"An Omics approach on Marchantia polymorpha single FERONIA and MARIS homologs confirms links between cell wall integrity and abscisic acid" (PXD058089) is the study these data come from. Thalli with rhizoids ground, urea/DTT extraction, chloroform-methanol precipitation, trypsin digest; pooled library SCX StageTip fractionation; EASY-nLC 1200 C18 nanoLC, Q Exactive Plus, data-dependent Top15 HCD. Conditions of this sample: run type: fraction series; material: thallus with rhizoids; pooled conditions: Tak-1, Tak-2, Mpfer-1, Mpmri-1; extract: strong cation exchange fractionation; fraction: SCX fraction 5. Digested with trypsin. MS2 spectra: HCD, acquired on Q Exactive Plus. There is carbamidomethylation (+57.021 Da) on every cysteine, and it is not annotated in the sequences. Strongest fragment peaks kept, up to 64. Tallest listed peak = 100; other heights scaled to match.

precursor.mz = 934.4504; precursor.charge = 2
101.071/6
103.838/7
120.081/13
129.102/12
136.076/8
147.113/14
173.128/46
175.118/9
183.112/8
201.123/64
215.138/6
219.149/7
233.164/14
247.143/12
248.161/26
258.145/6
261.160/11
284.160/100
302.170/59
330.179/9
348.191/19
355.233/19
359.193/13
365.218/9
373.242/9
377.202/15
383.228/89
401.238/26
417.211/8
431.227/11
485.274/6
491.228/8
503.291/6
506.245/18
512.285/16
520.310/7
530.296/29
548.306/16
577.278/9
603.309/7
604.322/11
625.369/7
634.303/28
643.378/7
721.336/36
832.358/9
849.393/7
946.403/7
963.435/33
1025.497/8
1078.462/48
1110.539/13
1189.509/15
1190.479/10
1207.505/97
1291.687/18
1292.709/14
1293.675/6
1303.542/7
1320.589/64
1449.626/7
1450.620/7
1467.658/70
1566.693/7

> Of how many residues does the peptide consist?
Number of residues: 17.

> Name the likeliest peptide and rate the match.
SLTVFIEDNQSGAEETK (99%)

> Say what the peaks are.
284.160: b3-H2O+
1207.505: y11+
383.228: b4-H2O+
1467.658: y13+
201.123: b2+
1320.589: y12+
302.170: b3+
1078.462: y10+
173.128: a2+
721.336: y7+
963.435: y9+
530.296: b5-H2O+
634.303: y6+
401.238: b4+
248.161: y2+
348.191: int. TVF
506.245: y4+
548.306: b5+
377.202: y3+
233.164: int. FI-CO
147.113: y1+
359.193: y3-H2O+
120.081: imm. F
247.143: int. VF
129.102: y1-H2O+
261.160: int. FI
1190.479: y11-NH3+
330.179: int. TVF-H2O
577.278: y5+
373.242: a4+
183.112: b2-H2O+
849.393: y8+
219.149: int. VF-CO
946.403: y9-NH3+
643.378: b6-H2O+
520.310: a5+
1450.620: y13-NH3+
101.071: imm. Q
215.138: int. LT

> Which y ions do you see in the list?
y1, y2, y3, y4, y5, y6, y7, y8, y9, y10, y11, y12 and y13.

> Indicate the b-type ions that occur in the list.
b2, b3, b4 and b5.

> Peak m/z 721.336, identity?
m/z 721.336 is assigned as y7+, that is, the last 7 residues (SGAEETK), charge 1+.